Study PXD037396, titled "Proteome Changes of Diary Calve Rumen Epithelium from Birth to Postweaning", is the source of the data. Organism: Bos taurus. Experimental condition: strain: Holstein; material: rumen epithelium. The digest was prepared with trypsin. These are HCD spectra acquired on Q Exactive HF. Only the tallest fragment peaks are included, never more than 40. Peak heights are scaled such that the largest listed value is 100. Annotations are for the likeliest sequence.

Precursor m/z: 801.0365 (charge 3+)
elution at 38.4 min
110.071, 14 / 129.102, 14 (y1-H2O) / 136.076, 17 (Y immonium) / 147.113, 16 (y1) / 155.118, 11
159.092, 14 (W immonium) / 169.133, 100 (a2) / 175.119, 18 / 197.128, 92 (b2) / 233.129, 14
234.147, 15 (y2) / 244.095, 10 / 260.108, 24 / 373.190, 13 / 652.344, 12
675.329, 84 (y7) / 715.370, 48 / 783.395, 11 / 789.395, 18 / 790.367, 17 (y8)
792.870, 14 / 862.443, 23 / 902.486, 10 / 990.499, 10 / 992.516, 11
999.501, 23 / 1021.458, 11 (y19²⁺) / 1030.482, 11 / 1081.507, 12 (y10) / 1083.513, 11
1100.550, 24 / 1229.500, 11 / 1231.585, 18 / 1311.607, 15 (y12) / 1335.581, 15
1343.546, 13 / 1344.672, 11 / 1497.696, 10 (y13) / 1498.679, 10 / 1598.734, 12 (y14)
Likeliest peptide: [Delta:H(2)C(2)]-VAYGDDGVTWTEYKDPGASESK, very low, 35%
Measured neutral mass: 2400.088 Da